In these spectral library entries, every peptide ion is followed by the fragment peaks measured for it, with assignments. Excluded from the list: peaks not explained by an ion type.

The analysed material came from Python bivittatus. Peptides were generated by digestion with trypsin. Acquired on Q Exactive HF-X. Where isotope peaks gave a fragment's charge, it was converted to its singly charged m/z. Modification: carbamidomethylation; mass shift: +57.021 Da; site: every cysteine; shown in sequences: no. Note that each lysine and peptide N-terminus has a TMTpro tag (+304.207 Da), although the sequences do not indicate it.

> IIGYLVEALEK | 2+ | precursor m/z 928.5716
1856.1385(1000) = prec+
418.2984(666) = b1+
451.3199(342) = y1+
864.5513(337) = b5+
531.3827(314) = b2+
751.4674(300) = b4+
390.3035(270) = a1+
963.6200(242) = b6+
305.2143(227) = cleaved tag
764.4838(223) = y4+
580.3627(223) = y2+
1092.6626(220) = b7+
893.5266(197) = y5+
693.4468(183) = y3+
588.4042(179) = b3+
1163.7001(177) = b8+
1325.7637(170) = y9+
1438.8475(167) = y10+
992.5946(158) = y6+
1105.6785(111) = y7+
723.4730(102) = a4+
1276.7847(90) = b9+
1405.8259(89) = b10+
1268.7422(55) = y8+
836.5564(44) = a5+
875.5144(41) = y5-H2O+
334.1760(40) = internal-IGY
503.3879(32) = a2+
Probability: 99%

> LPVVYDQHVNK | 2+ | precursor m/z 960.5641
418.2983(1000) = b1+
1502.8286(571) = y10+
1920.1198(535) = prec+
390.3034(346) = a1+
565.3629(318) = y2+
305.2142(246) = cleaved tag
664.4312(192) = y3+
801.4904(183) = y4+
614.4196(167) = b3+
1207.6392(148) = y7+
991.5781(135) = b6+
713.4879(134) = b4+
929.5487(130) = y5+
451.3199(127) = y1+
1256.6959(122) = b8+
912.5229(109) = y5-NH3+
1306.7081(102) = y8+
1044.5759(96) = y6+
1119.6370(93) = b7+
1485.8086(81) = y10-NH3+
1355.7655(66) = b9+
1469.8053(50) = b10+
586.4250(46) = a3+
876.5520(41) = b5+
110.0716(38) = immonium H
Probability: 99%